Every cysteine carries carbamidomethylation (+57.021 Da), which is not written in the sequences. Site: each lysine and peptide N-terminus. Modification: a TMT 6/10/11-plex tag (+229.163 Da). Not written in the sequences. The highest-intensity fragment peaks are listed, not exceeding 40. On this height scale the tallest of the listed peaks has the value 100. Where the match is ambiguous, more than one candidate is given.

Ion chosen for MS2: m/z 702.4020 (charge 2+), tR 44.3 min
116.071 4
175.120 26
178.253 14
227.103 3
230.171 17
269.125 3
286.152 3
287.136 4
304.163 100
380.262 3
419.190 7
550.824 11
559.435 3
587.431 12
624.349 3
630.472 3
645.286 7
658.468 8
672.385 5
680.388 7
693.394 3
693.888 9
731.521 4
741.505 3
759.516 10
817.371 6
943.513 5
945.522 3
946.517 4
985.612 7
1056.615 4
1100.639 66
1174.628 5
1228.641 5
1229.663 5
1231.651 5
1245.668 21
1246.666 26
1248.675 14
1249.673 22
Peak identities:
  175.120 y1
  227.103 internal-PE
  230.171 whole tag
  286.152 y2-H2O
  287.136 y2-NH3
  304.163 y2
  419.190 y3
  550.824 b6++
  559.435 a1
  587.431 b1
  630.472 a2
  645.286 y5
  658.468 b2
  693.394 prec-H2O++
  693.888 prec-NH3++
  731.521 a3
  741.505 b3-H2O
  759.516 b3
  817.371 y7
  985.612 b5
  1100.639 b6
Candidate: KATPEDER
ID confidence: 0.99
Other possibilities: none found
PTMs: only the fixed ones; Mass error: +5.2 ppm; Explained intensity: 67%; Backbone bonds with an ion: 6 of 7; From protein: PSP1 domain protein (Dhaf_0062, B8FY26); Residues: 66-73; Protein's organism: Desulfitobacterium hafniense

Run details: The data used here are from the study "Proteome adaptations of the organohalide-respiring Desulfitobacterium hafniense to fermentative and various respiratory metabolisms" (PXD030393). Sample: Desulfitobacterium hafniense DCB-2. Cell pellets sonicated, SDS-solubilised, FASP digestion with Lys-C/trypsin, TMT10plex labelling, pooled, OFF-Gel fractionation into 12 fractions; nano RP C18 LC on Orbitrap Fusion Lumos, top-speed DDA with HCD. Sample conditions: strain: DCB-2; material: cells; extract: OFF-Gel peptide fraction; fraction: 03. The digesting enzyme was trypsin. Instrument: Orbitrap Fusion Lumos, HCD.